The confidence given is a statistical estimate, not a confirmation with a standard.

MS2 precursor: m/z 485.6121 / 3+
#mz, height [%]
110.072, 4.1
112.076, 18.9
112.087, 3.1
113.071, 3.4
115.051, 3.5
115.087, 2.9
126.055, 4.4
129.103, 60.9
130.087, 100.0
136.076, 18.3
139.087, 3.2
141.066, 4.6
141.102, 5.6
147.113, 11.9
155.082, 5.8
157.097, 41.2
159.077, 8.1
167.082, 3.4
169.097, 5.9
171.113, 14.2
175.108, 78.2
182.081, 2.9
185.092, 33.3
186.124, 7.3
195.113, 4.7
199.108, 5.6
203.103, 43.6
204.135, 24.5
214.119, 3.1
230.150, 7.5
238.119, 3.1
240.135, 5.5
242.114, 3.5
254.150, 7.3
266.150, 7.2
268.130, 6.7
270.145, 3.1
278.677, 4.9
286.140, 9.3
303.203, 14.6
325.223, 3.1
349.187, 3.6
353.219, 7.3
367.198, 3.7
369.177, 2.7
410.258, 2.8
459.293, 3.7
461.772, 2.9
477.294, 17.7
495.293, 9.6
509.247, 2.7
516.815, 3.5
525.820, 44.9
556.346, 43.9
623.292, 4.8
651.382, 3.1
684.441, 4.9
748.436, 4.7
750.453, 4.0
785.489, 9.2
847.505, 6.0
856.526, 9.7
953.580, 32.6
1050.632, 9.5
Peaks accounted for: y1 +K at 147.113; y2 +G at 204.135; y3 +V at 303.203; y5 +GV at 459.293; y5++ at 230.150; y6 +P at 556.346; y6++ at 278.677; y7 +K at 684.441; y8 +T at 785.489; y9 +A at 856.526; y10 +P at 953.580; y10++ at 477.294; y11 +P at 1050.632; y11++ at 525.820; b2 +TT at 203.103; y1-H2O at 129.103; y1-NH3 at 130.087; y2-H2O at 186.124; y11-H2O++ at 516.815; b2-H2O at 185.092; b3-H2O at 286.140; a2 at 175.108; internal-PA-CO at 141.102; internal-PG at 155.082; internal-GV at 157.097; internal-PA at 169.097; internal-TP-CO at 171.113; internal-PP at 195.113; internal-TP at 199.108; internal-PGV at 254.150; internal-PPA at 266.150; internal-PAT at 270.145; internal-PGVV at 353.219; internal-TPPA at 367.198; internal-PPATK at 495.293
Peptide candidates:
1. TTTTPPATKPGVVGK (0.99)
Calculated monoisotopic mass: 1453.8140 Da
Explained intensity: 83%
Cleavages seen: 11 of 14
Order not shown by the fragments: G11-V12

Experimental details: The peptides result from digestion with trypsin. What were the spectra measured on? Q Exactive.